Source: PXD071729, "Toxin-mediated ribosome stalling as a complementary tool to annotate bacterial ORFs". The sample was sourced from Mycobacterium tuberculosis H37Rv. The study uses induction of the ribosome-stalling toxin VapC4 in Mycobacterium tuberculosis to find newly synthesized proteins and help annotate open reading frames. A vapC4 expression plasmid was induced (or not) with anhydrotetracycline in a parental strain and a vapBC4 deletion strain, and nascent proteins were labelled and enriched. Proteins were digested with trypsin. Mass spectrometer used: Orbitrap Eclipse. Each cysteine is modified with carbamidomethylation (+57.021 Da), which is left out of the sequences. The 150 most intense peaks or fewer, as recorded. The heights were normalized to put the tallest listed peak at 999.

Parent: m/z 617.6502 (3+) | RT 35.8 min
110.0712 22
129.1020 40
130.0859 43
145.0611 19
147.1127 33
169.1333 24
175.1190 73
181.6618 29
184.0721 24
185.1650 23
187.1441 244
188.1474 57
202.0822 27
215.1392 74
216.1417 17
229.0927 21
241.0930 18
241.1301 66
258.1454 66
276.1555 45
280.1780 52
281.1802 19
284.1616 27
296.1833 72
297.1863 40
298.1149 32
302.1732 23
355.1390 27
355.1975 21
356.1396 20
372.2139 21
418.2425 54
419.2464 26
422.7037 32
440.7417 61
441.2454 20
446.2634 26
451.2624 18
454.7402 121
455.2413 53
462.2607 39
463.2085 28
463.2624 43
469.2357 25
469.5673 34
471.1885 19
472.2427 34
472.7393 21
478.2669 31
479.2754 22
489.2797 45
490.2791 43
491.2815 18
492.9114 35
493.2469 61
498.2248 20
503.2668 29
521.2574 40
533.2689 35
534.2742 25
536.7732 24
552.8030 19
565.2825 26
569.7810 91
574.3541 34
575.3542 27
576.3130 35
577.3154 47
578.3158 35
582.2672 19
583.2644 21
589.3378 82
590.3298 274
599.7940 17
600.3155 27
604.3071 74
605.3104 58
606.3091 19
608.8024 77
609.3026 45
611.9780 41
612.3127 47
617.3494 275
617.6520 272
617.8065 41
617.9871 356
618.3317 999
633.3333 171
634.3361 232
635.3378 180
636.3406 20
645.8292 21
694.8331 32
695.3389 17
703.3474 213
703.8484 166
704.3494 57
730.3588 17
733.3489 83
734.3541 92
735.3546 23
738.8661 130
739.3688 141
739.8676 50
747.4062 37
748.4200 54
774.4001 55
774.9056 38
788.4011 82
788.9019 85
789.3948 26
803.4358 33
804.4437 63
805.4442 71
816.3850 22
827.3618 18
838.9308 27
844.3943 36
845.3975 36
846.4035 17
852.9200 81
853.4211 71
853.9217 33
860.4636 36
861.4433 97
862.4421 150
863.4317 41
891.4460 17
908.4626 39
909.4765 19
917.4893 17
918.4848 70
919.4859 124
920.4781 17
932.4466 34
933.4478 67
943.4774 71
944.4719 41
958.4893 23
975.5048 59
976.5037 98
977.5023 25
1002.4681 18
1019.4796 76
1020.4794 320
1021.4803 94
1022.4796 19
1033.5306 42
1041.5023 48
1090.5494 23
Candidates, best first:
* RREESLHPVGEDAVEK - confident
Modifications: none
Calculated mass: 1849.9282 Da
Precursor error: +0.3 ppm
Bonds covered: 8 of 15
Source protein: Biotin-dependent acetyl-/propionyl-coenzyme A carboxylase beta5 subunit (accD5, P9WQH7)
Measured neutral mass: 1849.929 Da
Order not fixed by the main ion series: R1-H7, G10-E11
Peak identities: imm H (110.0712), y1-H2O (129.1020), y1-NH3 (130.0859), y1 (147.1127), y2-H2O (258.1454), y2 (276.1555), b2-NH3 (296.1833), y4 (446.2634), b7++ (454.7402), b7++ M+1 (455.2413), y9++ (472.2427), int PVGED (498.2248), b8++ (503.2668), b9++ (552.8030), prec-NH3+++ (611.9780), prec-NH3+++ M+1 (612.3127), prec+++ (617.6520), prec+++ M+1 (617.9871), b11++ (645.8292), b12-NH3++ (694.8331), b12-NH3++ M+1 (695.3389), b12++ (703.3474), b12++ M+1 (703.8484), b12++ M+2 (704.3494), b13-NH3++ (730.3588), b13++ (738.8661), b13++ M+1 (739.3688), b13++ M+2 (739.8676), b14++ (788.4011), b14++ M+1 (788.9019), b15++ (852.9200), b15++ M+1 (853.4211), b15++ M+2 (853.9217), b7-NH3 (891.4460), y9 (943.4774)